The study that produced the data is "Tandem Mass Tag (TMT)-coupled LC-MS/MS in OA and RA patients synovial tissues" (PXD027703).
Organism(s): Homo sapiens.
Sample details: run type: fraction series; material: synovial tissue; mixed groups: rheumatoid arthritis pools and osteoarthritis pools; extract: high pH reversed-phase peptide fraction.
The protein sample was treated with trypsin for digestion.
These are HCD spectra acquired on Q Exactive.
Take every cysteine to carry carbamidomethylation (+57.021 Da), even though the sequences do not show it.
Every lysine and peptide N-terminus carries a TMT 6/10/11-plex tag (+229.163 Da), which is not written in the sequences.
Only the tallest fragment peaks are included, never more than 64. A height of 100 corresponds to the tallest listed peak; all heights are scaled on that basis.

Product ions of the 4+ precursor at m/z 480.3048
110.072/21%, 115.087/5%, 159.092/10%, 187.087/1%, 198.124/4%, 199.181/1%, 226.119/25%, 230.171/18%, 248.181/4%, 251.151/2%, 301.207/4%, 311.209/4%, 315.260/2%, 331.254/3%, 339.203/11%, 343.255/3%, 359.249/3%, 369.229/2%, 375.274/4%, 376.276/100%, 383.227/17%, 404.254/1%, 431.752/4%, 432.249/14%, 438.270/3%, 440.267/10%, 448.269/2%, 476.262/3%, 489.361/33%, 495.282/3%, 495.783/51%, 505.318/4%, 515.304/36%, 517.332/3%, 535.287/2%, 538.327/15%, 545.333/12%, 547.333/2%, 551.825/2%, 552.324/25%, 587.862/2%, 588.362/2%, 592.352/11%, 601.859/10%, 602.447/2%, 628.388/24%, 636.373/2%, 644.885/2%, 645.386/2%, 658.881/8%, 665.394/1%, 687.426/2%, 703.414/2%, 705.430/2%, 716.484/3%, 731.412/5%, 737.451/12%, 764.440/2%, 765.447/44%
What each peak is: 376.276 = y1 +K; 489.361 = y2 +L; 602.447 = y3 +L; 716.484 = y4 +N; 343.255 = b1 +I; 515.304 = b3 +GD; 628.388 = b4 +L; 765.447 = b5 +H; 383.227 = b5²⁺; 431.752 = b6²⁺ +P; 495.783 = b7²⁺ +Q; 552.324 = b8²⁺ +I; 601.859 = b9²⁺ +V; 658.881 = b10²⁺ +N; 359.249 = y1-NH3; 315.260 = a1; 737.451 = a5; 198.124 = PQ-CO internal; 226.119 = PQ internal; 251.151 = LH internal; 339.203 = PQI internal; 438.270 = PQIV internal; 476.262 = LHPQ internal; 110.072 = imm. H; 230.171 = whole tag
Leading candidate: IGDLHPQIVNLLK 99%
Modified residues: only the fixed ones
Molecular formula: C83[13C]8H154N20[15N]2O22
Mass error: +4.4 ppm
Cleavages seen: 11 of 12